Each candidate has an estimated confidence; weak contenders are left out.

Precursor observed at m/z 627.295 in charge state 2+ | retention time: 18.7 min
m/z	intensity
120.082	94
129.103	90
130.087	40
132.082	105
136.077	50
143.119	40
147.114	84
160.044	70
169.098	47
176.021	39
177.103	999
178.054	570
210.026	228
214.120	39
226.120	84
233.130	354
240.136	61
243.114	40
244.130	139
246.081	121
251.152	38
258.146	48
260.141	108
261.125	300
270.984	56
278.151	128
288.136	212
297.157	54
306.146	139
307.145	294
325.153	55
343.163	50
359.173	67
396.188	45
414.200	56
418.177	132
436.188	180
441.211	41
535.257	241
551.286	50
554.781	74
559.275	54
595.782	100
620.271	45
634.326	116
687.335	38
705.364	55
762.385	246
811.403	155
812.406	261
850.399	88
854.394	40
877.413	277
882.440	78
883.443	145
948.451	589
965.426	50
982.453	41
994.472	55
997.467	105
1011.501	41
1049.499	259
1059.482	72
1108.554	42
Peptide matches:
- (+57.02)-FTADGAVVEC(+57.02)K [high, 85%]
Chemical formula: C53H84N14O19S; Calculated mass: 1252.5758 Da; Share of listed intensity explained: 50%; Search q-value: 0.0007; Species: Kuenenia stuttgartiensis; Precursor neutral mass: 1252.575 Da; Order taken from the database: none
Interpreted peaks: 147.114 -> y(1)+, 307.145 -> y(2)+, 436.188 -> y(3)+, 535.257 -> y(4)+, 634.326 -> y(5)+, 705.364 -> y(6)+, 762.385 -> y(7)+, 877.413 -> y(8)+, 948.451 -> y(9)+, 1049.499 -> y(10)+, 306.146 -> b(2)+, 620.271 -> b(6)+, 129.103 -> y(1)-H2O+, 130.087 -> y(1)-NH3+, 418.177 -> y(3)-H2O+, 288.136 -> b(2)-H2O+, 359.173 -> b(3)-H2O+, 177.103 -> a(1)+, 278.151 -> a(2)+, 343.163 -> internal-DGAV, 120.082 -> F immonium

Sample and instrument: Sample organism: Candidatus Kuenenia stuttgartensis. Recorded for this sample: run type: fraction series; strain: CSTR1; material: cell extract; extract: size exclusion fraction F17 (0.5 mL); fraction: F17. Digestion enzyme: trypsin. The fragmentation method was HCD, and the measurements were made on Orbitrap Fusion.